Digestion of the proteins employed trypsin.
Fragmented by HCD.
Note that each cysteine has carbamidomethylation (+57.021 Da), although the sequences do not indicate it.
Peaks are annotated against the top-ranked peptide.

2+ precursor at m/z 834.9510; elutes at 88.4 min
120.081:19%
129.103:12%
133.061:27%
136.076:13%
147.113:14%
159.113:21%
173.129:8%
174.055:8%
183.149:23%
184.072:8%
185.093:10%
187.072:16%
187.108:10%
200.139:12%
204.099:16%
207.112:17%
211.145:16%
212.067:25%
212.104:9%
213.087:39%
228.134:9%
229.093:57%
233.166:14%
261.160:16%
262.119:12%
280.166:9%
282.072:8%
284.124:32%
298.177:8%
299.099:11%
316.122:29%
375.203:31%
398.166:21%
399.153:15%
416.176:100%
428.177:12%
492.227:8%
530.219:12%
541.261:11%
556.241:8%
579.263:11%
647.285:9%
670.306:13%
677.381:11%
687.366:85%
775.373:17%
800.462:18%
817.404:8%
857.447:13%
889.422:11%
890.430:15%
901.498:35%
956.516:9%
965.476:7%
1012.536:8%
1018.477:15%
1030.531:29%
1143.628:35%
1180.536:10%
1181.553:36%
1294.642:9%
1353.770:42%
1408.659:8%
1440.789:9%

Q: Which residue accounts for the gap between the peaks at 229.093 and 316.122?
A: The separation is 87.029, consistent with serine (S) at residue mass 87.032.

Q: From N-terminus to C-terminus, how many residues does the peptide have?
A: Residue count: 15.

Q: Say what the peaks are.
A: y6 (687.366), b2 (229.093), y12 (1353.770), y10 (1143.628), y8 (901.498), y9 (1030.531), b3 (316.122), b2-NH3 (212.067), y7 (800.462), y1 (147.113), y1-H2O (129.103), internal PSNE (428.177), internal PSNEI (541.261), b3-NH3 (299.099), y12++ (677.381), y13 (1440.789), internal SPI-H2O (280.166), internal SPI (298.177), y9-H2O (1012.536), b9-NH3 (965.476)

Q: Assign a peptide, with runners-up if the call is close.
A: NNSPILETLPSNEIK (0.90)